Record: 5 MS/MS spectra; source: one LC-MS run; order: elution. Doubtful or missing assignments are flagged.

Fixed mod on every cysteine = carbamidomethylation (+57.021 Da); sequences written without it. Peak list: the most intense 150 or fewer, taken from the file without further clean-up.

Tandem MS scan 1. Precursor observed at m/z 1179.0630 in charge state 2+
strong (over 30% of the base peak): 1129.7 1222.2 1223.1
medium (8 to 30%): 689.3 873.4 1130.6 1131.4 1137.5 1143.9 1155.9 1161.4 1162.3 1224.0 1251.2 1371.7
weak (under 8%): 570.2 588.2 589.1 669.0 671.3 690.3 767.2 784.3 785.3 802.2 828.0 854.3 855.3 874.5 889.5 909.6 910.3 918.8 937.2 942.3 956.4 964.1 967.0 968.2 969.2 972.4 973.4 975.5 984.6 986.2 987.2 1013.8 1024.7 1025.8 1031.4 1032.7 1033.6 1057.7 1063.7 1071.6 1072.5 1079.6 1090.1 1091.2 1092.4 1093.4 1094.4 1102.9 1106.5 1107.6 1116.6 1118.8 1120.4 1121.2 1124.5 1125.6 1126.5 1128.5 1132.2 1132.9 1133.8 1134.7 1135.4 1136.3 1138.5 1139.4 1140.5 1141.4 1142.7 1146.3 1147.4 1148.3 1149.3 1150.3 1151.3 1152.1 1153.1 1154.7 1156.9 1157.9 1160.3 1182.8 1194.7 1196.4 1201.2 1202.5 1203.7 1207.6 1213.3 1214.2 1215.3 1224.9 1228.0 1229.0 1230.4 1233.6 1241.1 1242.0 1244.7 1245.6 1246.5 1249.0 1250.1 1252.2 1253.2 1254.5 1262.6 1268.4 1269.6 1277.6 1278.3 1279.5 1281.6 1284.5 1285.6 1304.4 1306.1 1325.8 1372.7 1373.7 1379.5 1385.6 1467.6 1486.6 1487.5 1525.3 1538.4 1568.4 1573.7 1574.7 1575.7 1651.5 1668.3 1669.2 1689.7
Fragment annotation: y5 at 588.2, y6 +T at 689.3, y8 +AI at 873.4, y10 +VV at 1071.6, y13 +SNV at 1371.7, y15 +SN[Deamidated] at 1573.7, b8 at 986.2, y6-H2O at 671.3, b8-H2O at 968.2, y5 13C at 589.1, y6 13C at 690.3, y8 13C at 874.5, b8 13C at 987.2, y10 13C at 1072.5, y13 13C at 1372.7, y15 13C at 1574.7
Proposed peptides:
1. YEDNFDSN[Deamidated]SNVVVAITPTDKK | likely
2. YEDNFDSNSN[Deamidated]VVVAITPTDKK | long shot
Measured neutral mass: 2356.111 Da

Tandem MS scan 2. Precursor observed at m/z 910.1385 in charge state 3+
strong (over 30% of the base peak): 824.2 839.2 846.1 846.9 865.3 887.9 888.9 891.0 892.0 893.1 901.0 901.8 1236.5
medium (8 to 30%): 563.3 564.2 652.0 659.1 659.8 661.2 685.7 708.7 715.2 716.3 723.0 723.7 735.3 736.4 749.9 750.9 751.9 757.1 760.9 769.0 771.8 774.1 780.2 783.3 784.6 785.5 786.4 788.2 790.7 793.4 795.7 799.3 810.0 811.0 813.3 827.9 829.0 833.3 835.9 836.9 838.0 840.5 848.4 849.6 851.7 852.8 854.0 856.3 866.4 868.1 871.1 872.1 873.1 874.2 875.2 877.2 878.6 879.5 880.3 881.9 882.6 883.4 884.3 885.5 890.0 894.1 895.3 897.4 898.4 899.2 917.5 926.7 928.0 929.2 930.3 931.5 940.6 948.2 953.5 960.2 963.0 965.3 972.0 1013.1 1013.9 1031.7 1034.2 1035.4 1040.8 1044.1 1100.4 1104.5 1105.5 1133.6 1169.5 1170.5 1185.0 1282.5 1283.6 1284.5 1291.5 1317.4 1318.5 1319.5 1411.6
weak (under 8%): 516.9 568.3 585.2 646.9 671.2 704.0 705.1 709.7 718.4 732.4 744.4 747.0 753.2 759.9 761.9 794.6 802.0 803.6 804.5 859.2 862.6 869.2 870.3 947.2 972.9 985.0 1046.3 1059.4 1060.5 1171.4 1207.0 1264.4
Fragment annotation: y5 at 563.3, y7 +GD at 735.3, y8 +I at 848.4, y12 at 1317.4, y18++ at 972.0, b12 at 1169.5, b12++ at 585.2, b13 +I at 1282.5, b18++ at 940.6, b17++ or y25+++ at 891.0, y7 13C at 736.4, y12 13C at 1318.5
Proposed peptides:
1. GFESGGLHSPSIIKPWSVIGDESSIK isolated at M+1 | likely
Measured neutral mass: 2727.394 Da (M+1 peak)

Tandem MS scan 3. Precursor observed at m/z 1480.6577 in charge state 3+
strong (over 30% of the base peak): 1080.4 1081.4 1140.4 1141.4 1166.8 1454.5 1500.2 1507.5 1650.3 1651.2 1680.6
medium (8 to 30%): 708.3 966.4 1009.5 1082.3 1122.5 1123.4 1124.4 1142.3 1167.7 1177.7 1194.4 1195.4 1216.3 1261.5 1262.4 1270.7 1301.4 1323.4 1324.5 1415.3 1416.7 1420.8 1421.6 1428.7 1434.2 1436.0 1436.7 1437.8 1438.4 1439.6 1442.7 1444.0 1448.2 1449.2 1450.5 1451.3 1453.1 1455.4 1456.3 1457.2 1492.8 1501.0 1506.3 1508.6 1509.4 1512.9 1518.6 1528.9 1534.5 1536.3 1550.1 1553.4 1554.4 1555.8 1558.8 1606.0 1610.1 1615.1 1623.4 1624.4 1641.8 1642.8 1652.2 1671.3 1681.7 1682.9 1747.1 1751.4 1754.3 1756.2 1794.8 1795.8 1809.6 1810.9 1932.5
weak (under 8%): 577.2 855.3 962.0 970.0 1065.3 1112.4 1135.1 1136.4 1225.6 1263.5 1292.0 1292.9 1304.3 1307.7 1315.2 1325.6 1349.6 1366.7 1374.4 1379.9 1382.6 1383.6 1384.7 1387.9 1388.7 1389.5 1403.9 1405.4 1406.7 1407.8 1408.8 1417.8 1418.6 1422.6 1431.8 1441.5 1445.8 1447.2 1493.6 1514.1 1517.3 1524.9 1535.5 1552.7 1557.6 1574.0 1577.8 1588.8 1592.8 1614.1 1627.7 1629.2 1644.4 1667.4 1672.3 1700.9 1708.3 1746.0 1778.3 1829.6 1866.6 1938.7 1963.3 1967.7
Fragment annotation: y5 at 577.2, y6 +M at 708.3, y7 +F at 855.3, y9 +PQ at 1080.4, y10 +N at 1194.4, y11 +E at 1323.4, y12 +M at 1454.5, y14 +QV at 1681.7, y15 +Q at 1809.6, y21++ at 1292.0, y23++ +TQ at 1406.7, y27++ at 1650.3, y33++ at 1963.3, b11 at 1140.4, b15 at 1627.7, b25++ at 1444.0, b27++ +VM at 1558.8, b28++ +E at 1623.4, b29++ +N at 1680.6, b11-H2O at 1122.5, b29-H2O++ at 1671.3, a11 at 1112.4, b11-H2O 13C at 1123.4, b11 13C at 1141.4, y10 13C at 1195.4, y11 13C at 1324.5, y12 13C at 1455.4
Proposed peptides:
1. TFHGAPAEESIPQFDTQQYYSTMQQVMENPQFMAMAER isolated at M+1 | very likely
Measured neutral mass: 4438.951 Da (M+1 peak)
Order not fixed by the main ion series: T1-A5, P6-I11, P12-D15, T16-Q17, Q18-M23, P30-Q31, A34-R38

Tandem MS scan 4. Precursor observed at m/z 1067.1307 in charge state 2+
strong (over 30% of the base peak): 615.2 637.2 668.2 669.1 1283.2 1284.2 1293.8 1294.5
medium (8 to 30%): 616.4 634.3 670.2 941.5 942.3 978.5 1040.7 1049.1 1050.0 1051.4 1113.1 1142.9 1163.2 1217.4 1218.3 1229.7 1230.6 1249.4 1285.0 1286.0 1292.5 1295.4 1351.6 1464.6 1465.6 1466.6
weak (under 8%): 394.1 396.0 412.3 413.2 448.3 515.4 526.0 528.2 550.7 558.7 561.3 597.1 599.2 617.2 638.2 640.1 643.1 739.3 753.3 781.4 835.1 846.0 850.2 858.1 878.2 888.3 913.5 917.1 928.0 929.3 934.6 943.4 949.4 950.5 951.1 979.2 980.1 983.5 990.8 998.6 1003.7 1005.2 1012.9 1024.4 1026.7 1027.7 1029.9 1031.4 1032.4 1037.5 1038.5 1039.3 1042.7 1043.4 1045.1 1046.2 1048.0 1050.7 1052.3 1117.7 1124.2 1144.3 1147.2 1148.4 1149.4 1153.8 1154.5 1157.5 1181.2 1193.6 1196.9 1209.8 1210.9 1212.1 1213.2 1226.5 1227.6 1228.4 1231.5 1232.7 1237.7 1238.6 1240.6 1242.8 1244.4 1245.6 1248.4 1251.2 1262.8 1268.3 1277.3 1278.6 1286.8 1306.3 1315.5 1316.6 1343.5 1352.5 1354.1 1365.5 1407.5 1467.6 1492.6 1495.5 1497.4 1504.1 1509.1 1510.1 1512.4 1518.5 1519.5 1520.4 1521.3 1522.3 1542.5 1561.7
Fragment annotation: no assignments
Proposed peptides: unidentified
Measured neutral mass: 2132.247 Da

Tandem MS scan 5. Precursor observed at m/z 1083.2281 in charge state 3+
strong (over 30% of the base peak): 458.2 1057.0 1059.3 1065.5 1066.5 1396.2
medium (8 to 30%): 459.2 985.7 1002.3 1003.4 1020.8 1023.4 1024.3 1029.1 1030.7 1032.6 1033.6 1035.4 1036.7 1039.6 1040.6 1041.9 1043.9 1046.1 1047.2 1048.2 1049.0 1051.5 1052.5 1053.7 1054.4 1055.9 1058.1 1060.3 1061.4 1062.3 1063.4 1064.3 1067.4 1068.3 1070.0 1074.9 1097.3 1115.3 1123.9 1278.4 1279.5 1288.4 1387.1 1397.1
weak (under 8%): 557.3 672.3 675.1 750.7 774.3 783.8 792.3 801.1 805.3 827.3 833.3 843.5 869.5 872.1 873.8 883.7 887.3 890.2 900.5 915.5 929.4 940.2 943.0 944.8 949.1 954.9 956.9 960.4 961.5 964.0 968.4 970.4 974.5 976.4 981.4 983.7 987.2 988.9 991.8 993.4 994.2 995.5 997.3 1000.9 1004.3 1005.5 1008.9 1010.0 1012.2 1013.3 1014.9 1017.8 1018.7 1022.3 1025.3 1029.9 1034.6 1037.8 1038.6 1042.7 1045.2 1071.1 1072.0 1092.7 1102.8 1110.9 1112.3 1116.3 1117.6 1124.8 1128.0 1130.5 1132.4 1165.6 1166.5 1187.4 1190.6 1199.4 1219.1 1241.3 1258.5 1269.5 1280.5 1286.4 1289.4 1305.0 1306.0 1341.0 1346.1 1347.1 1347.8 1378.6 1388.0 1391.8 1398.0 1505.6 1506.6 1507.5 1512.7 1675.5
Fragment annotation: y4 at 458.2, y5 +V at 557.3, y8 +DID at 900.5, y17++ at 985.7, y19++ +LY at 1123.9, b7 at 774.3, b18++ at 1059.3, b24++ at 1396.2, y4 13C at 459.2
Proposed peptides:
1. PFSETLVEVLYNINEQLQTEDIDVPLTK | very likely
Precursor error: +2.4 ppm
Measured neutral mass: 3246.662 Da
Order not fixed by the main ion series: P1-V7, E8-V9, L10-Y11, N12-Q18, T19-E20, D21-D23, P25-K28

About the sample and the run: Enzymatic digestion was performed using trypsin. Fragmentation used: CID. Fragment m/z values are accurate only to about 0.5.